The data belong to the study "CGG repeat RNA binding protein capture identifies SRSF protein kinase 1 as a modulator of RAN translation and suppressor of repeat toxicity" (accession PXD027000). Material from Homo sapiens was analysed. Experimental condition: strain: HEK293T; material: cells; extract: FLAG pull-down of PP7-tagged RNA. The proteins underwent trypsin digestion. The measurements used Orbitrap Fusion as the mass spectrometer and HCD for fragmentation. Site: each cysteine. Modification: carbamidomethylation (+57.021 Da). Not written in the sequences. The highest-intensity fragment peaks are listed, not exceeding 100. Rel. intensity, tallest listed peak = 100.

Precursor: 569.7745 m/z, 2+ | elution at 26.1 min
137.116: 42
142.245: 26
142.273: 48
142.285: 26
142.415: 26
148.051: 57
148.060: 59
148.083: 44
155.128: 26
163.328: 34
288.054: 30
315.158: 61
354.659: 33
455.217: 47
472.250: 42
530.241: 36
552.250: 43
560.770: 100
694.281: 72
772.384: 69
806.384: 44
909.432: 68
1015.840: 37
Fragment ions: p-H2O²⁺ = 560.770 | b6-NH3 = 694.281 | y6 = 772.384 | y7 = 909.432 | y2 = 315.158 | y7²⁺ = 455.217 | b7-H2O = 806.384 | y1-H2O = 137.116 | y1 = 155.128
Likeliest peptide: QTHSQELCK(+8.01) (prob. 99%)
Modified residues: a heavy SILAC label on K9 | Mass error: +1.4 ppm | Backbone bonds with an ion: 4 of 8 | Protein: Kinesin-like protein KIF11 (KIF11, P52732) | Protein's organism: Homo sapiens